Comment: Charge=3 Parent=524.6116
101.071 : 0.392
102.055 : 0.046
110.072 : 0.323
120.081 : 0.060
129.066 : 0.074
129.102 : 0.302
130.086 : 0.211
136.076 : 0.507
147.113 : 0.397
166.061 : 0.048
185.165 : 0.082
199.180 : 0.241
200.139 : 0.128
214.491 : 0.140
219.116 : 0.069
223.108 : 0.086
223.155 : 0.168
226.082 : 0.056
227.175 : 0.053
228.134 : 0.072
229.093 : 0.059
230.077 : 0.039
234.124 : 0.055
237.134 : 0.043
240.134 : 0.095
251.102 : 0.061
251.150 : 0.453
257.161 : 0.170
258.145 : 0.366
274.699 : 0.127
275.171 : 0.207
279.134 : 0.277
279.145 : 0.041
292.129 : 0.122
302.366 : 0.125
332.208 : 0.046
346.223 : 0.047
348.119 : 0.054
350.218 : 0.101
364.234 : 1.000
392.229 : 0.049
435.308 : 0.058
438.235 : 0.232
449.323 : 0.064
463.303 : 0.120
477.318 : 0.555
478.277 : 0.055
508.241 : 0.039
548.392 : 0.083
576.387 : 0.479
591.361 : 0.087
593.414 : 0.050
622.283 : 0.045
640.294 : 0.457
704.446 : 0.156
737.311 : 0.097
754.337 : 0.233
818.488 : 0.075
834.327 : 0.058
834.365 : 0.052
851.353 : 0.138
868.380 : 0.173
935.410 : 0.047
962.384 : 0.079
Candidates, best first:
- IIHIVQNNDSYQK, probability 99%
Theoretical neutral mass: 1570.8104 Da
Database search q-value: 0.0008
Order taken from the database: D9-S10
Labelled peaks:
- 101.071: Q immonium
- 110.072: H immonium
- 129.102: y(1)-H2O
- 130.086: y(1)-NH3
- 136.076: Y immonium
- 147.113: y(1)
- 199.180: a(2)
- 200.139: internal VQ-CO
- 223.108: internal SY-CO
- 223.155: internal IH-CO
- 227.175: b(2)
- 228.134: internal VQ
- 229.093: internal NN
- 230.077: internal ND
- 251.102: internal SY
- 251.150: internal IH
- 257.161: y(2)-H2O
- 258.145: y(2)-NH3
- 275.171: y(2)
- 292.129: internal YQ
- 346.223: b(3)-H2O
- 350.218: internal HIV
- 364.234: b(3)
- 438.235: y(3)
- 449.323: a(4)
- 463.303: internal IHIV
- 477.318: b(4)
- 478.277: internal HIVQ
- 508.241: y(4)-NH3
- 548.392: a(5)
- 576.387: b(5)
- 622.283: y(5)-H2O
- 640.294: y(5)
- 704.446: b(6)
- 737.311: y(6)-NH3
- 754.337: y(6)
- 818.488: b(7)
- 851.353: y(7)-NH3
- 868.380: y(7)

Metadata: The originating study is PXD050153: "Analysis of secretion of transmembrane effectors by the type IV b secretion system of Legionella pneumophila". Biological source: Legionella pneumophila. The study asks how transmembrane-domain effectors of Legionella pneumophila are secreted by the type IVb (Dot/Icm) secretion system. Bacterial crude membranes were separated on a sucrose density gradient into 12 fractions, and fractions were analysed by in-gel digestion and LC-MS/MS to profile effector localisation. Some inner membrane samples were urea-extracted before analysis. The digesting enzyme was trypsin. The instrument was Q Exactive, and the fragmentation method was HCD.